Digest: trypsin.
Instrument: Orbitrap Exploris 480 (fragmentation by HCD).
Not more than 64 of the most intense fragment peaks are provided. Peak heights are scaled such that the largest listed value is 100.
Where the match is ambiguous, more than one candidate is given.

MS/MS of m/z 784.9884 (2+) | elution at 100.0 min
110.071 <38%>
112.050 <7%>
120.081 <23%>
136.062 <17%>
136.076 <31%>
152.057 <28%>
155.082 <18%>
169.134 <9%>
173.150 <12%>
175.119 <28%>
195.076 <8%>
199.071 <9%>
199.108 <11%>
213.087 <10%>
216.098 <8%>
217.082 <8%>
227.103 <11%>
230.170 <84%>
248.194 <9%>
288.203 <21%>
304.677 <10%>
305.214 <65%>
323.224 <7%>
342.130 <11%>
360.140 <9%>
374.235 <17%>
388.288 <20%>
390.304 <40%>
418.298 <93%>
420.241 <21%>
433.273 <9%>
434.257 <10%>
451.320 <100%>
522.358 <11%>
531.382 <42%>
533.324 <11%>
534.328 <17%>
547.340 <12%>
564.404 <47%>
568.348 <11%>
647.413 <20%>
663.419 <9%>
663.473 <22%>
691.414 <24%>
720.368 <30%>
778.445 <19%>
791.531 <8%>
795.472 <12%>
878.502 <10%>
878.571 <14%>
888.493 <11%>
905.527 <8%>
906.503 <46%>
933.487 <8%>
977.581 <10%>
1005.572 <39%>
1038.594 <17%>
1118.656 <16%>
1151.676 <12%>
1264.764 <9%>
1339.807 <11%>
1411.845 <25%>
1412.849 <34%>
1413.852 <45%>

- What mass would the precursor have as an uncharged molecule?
  That works out to 1567.962 Da: (m/z − 1.00728) × 2.

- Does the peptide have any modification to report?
  Yes, it bears a TMTpro tag on the N-terminus, carbamidomethylation on C3 and a TMTpro tag on K8.

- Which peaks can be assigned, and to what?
  - 305.214: whole tag
- 390.304: a1
- 418.298: b1
- 451.320: y1
- 531.382: b2
- 564.404: y2
- 663.419: a3
- 663.473: y3
- 691.414: b3
- 778.445: b4
- 791.531: y4
- 878.571: y5
- 888.493: b5-H2O
- 906.503: b5
- 977.581: a6
- 1005.572: b6
- 1038.594: y6
- 1118.656: b7
- 1151.676: y7

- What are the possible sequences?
  (tmtpro)-LLC(cam)SQVLK(tmtpro) (0.99)

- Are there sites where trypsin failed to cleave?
  No, none.

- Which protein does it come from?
  COMM domain-containing protein 4 (COMMD4, Q9H0A8), residues 32 to 39.

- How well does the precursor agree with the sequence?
  theoretical_mz=784.9881; error=+0.4 ppm.